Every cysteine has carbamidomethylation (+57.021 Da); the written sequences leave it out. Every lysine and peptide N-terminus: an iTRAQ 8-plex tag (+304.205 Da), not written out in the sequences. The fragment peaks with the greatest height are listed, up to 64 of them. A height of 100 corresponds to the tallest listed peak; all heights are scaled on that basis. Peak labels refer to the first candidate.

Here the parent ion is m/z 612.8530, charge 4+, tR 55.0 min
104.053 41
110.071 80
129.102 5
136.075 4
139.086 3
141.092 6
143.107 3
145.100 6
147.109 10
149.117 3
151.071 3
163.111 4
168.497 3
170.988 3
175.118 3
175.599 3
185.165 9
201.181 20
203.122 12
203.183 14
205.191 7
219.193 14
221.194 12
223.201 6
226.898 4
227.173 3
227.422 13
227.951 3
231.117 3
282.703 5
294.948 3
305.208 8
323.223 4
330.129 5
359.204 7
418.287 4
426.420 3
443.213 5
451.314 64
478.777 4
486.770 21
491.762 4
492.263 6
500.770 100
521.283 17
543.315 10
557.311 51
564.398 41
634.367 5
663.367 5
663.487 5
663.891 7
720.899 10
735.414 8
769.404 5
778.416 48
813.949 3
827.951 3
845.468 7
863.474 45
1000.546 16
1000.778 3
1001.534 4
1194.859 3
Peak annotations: 104.053 [M immonium] | 110.071 [H immonium] | 203.122 [internal-VM-CO] | 227.173 [internal-IL] | 231.117 [internal-VM] | 282.703 [y2^2] | 305.208 [whole tag] | 330.129 [internal-VDD] | 443.213 [internal-LVDD] | 451.314 [y1] | 491.762 [b6-H2O^2] | 500.770 [b6^2] | 521.283 [b2] | 557.311 [b7^2] | 564.398 [y2] | 634.367 [b3] | 720.899 [b10^2] | 735.414 [b4] | 769.404 [b11-H2O^2] | 778.416 [b11^2] | 827.951 [b12^2] | 845.468 [b5-H2O] | 863.474 [b5]
Rank 1: TDLTQHILVDDVMVLK, secure
Modified residues: only the fixed ones | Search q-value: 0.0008

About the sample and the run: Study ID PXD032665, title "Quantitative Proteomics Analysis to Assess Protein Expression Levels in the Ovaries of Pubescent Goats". Biological source: Capra hircus. Sample conditions: strain: Anhui white goat; material: ovary; itraq mix: prepubertal and pubertal ovaries. Proteins were cut into peptides with trypsin. Analysis was carried out on Q Exactive HF.